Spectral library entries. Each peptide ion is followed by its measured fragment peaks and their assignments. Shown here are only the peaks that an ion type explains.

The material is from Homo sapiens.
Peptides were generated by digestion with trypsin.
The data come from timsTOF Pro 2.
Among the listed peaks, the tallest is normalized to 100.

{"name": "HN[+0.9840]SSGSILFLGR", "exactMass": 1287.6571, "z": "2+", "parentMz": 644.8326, "data": {"253.092": [2, "b2"],"427.159": [1, "b4"],"605.380": [7, "y5"],"635.829": [15, "parent-H2O(2+)"],"666.281": [2, "b7-H2O"],"805.494": [3, "y7"],"944.435": [2, "b9"],"949.543": [4, "y9"],"1036.580": [10, "y10"],"1133.595": [5, "y11-H2O"],"1151.602": [28, "y11"],"1288.662": [100, "parent"]}}
Reliability: 99%